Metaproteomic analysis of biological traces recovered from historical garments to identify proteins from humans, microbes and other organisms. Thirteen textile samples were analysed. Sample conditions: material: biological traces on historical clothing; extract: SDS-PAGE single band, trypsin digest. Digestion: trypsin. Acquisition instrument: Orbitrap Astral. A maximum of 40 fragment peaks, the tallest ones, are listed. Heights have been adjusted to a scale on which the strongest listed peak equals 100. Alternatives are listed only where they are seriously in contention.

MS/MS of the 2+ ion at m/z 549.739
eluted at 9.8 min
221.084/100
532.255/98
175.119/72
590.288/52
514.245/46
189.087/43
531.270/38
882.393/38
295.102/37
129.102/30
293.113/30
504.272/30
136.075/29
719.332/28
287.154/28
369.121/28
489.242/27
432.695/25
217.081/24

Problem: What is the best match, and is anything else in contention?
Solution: {"SEYETAGEGR": 0.99}

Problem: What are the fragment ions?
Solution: 136.08 [Imm-Y] | 175.12 [y1] | 189.09 [a2] | 217.08 [b2] | 293.11 [EY internal] | 432.70 [y8-H2O^2+] | 489.24 [y5] | 590.29 [y6] | 719.33 [y7] | 882.39 [y8]

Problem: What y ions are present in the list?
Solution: y1, y5, y6, y7 and y8.

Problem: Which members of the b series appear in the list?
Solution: b2.

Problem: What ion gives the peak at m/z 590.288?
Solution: m/z 590.288 is y6: the last 6 residues (TAGEGR), charge 1+.